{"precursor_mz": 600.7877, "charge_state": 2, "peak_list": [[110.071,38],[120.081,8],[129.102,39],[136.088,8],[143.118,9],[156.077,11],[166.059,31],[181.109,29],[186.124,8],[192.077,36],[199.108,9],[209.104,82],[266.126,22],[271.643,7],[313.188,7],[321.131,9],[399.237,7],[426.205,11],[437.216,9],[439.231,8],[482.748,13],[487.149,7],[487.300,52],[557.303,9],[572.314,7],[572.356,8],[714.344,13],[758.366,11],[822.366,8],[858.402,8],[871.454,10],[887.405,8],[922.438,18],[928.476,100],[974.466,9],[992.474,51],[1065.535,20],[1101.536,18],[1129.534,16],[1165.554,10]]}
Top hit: AHGIEREELM[+15.9949] 99%
Modified residues: oxidation on M10
Elemental formula: C49H81N15O18S
Share of listed intensity explained: 55%
Backbone bonds with an ion: 5 of 9
Source protein: ATP synthase mitochondrial F1 complex assembly factor 2 (CELE_Y116A8C.27, Q9U2U3)
Location: 238-247
Species: Caenorhabditis elegans
Peptide ends: one end was not made by the enzyme
Stretches of unproven order: E5-E8, L9-M10
Peak annotations:
- H immonium, 110.071
- a2, 181.109
- b2, 209.104
- b3, 266.126
- internal IER, 399.237
- internal HGIE, 437.216
- y6-CH4SO, 758.366
- y6, 822.366
- y7-CH4SO, 871.454
- b8, 922.438
- y8-CH4SO, 928.476
- y8-H2O, 974.466
- y8, 992.474
- y9-CH4SO, 1065.535
- y9, 1129.534

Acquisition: Source species: Caenorhabditis elegans. Meiotic nuclei isolated from young adults; anti-HA immunoprecipitation of SYP-4::HA, SDS-PAGE, in-gel trypsin or chymotrypsin digestion; nanoLC C18 (HSS T3) coupled to Orbitrap Fusion Lumos, positive mode, data-dependent MS/MS; Mascot search with phospho (STY). Experimental condition: strain: syp-4::ha(ie29); gfp::cosa-1(meIs8); genotype: HA-tagged SYP-4, GFP-tagged COSA-1; material: meiotic nuclei from germline; time: young adult (48 hours after L1); medium: peptone-enriched nematode growth medium with E. coli OP50; treatment: bait: anti-HA antibody (SYP-4::HA); extract: anti-HA immunoprecipitation, in-gel digestion. The peptides come from proteins digested with chymotrypsin.